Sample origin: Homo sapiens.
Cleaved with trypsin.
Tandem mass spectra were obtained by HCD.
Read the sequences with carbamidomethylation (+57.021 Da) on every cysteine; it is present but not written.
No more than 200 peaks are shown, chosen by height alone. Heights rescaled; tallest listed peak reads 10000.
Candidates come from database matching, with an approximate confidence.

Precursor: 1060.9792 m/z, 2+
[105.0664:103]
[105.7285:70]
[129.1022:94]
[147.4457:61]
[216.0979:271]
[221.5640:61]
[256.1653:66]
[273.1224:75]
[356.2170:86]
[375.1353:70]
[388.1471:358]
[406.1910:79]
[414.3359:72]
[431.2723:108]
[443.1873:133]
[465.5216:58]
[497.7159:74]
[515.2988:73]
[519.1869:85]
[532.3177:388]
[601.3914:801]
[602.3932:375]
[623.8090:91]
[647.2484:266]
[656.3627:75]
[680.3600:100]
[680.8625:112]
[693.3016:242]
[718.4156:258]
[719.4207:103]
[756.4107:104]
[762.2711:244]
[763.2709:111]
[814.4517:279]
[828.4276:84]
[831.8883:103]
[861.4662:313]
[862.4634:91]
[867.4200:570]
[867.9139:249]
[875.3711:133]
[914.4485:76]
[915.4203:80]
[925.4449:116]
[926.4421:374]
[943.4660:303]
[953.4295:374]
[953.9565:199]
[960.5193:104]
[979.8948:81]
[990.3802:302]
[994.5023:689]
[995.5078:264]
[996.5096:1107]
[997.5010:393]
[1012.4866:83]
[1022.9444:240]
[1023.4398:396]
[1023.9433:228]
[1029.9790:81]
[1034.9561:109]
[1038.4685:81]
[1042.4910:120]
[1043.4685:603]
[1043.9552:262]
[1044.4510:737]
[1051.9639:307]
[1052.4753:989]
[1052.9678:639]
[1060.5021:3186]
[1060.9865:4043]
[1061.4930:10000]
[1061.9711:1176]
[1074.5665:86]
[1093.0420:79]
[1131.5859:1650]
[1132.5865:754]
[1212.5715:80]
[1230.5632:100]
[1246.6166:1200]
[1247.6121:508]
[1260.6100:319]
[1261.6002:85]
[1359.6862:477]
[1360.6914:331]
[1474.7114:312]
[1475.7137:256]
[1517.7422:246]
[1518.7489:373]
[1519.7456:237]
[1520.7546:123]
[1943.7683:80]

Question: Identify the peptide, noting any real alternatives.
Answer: SQGDMQDLN(deam)GNNQSVTRQK, probable, 90%

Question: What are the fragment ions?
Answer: y3 at 431.2723, y4 at 532.3177, y6 at 718.4156, y8 at 960.5193, y9 at 1074.5665, y10 at 1131.5859, y11 at 1246.6166, y11 2+ at 623.8090, y12 at 1359.6862, y12 2+ at 680.3600, y13 at 1474.7114, y15 2+ at 867.4200, y17 2+ at 953.4295, b2 at 216.0979, b3 at 273.1224, b4 at 388.1471, b5 at 519.1869, b6 at 647.2484, b7 at 762.2711, b8 at 875.3711, b9 at 990.3802, y1-H2O at 129.1022, y4-NH3 at 515.2988, precursor-H2O 2+ at 1051.9639, precursor-NH3 2+ at 1052.4753, precursor 2+ at 1060.9865, int(DMQ) at 375.1353, y12 2+ iso1 at 680.8625, y6 iso1 at 719.4207, b7 iso1 at 763.2709, y15 2+ iso1 at 867.9139, precursor-NH3 2+ iso1 at 1052.9678, precursor 2+ iso1 at 1061.4930, y10 iso1 at 1132.5865, y11 iso1 at 1247.6121, y12 iso1 at 1360.6914, y13 iso1 at 1475.7137